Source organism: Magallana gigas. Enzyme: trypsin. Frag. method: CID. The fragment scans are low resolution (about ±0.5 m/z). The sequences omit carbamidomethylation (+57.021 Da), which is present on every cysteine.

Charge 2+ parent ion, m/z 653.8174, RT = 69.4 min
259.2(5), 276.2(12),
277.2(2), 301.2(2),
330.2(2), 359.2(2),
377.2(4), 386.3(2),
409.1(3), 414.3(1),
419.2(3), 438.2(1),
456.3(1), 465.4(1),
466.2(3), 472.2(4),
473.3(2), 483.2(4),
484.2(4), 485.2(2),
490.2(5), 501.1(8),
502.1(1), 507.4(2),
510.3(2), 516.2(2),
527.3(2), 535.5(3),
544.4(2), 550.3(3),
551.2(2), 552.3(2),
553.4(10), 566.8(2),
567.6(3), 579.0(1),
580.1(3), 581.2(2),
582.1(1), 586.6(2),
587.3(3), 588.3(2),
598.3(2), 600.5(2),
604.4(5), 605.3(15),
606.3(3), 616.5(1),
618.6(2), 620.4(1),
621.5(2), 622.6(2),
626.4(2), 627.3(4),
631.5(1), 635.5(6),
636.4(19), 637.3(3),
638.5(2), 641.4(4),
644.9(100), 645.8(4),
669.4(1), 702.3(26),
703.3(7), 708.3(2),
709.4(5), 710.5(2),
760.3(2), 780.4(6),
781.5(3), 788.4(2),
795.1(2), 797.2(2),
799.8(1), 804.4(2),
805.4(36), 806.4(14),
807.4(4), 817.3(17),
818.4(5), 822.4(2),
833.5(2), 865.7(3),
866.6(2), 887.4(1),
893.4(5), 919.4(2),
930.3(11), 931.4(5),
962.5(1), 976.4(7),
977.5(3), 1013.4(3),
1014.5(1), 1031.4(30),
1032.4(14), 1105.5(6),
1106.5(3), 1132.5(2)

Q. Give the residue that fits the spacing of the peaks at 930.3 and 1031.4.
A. The interval measures 101.1 and matches threonine (T), residue mass 101.0.

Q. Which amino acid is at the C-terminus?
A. R (arginine).

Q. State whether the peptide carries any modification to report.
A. No.

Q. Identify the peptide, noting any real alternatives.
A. FQTLDPDSVER, 99%

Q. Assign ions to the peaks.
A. 644.9 [prec-H2O++], 1031.4 [y9], 702.3 [y6 or b6], 817.3 [y7 or b7], 605.3 [y5 or b5], 1032.4 [y9 isotope], 276.2 [b2], 930.3 [y8], 931.4 [y8 isotope], 259.2 [b2-NH3], 377.2 [b3], 1013.4 [y9-H2O], 359.2 [b3-H2O], 1014.5 [y9-H2O isotope]